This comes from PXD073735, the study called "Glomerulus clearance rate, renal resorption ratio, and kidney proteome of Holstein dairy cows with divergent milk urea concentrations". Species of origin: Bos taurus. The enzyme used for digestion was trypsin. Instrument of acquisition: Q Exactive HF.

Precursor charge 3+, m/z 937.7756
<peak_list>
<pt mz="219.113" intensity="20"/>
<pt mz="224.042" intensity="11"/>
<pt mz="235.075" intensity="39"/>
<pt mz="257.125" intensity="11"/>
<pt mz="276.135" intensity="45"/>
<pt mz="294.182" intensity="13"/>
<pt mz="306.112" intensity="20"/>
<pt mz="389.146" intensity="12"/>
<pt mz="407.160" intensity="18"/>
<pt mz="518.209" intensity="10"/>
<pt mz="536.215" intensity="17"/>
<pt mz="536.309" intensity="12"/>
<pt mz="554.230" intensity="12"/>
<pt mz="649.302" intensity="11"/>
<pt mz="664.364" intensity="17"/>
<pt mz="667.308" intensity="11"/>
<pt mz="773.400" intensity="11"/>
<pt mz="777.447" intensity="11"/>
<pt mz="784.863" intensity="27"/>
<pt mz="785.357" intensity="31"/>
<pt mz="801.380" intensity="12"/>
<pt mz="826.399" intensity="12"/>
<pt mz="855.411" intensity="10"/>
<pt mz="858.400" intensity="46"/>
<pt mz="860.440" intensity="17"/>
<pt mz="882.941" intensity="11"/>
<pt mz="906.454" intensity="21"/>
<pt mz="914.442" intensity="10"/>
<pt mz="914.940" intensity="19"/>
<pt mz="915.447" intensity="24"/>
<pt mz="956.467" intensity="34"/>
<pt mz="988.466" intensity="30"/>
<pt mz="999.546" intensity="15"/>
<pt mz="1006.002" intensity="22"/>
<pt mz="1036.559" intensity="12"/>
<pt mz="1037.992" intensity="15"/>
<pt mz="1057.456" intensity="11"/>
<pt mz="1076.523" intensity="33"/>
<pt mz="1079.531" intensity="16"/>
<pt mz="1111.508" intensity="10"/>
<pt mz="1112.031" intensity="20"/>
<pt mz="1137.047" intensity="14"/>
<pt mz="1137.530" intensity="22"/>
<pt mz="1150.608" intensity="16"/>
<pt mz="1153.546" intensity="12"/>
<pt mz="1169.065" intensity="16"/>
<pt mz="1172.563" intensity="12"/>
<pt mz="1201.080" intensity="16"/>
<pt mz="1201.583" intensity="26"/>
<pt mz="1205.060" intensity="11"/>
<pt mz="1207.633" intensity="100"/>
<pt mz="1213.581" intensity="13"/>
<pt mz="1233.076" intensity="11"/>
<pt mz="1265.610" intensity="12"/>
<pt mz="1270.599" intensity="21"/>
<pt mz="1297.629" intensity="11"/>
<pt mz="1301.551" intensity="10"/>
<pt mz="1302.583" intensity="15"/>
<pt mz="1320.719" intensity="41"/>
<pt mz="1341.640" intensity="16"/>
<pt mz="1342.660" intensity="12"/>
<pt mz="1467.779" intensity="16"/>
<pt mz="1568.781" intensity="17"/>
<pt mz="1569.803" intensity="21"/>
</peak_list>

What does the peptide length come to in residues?
Number of residues: 28.

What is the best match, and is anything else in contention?
AFGAGADFVM[+15.9949]LGGM[+15.9949]LAGHSESGGELIER
Confidence: 99%

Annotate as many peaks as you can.
b2 219.113
internal GAGA 257.125
b3 276.135
y7 773.400
y15²⁺ 801.380
y17²⁺ 858.400
y8 860.440
y18²⁺ 914.940
y18²⁺ isotope 915.447
y19-CH4SO²⁺ 956.467
y19²⁺ 988.466
y20-CH4SO²⁺ 1006.002
y20²⁺ 1037.992
y10 1076.523
y22-CH4SO²⁺ 1137.047
b12 1153.546
y22²⁺ 1169.065
y24-CH4SO²⁺ 1201.080
y24-CH4SO²⁺ isotope 1201.583
y11 1213.581
y24²⁺ 1233.076
y12 1270.599
y13 1341.640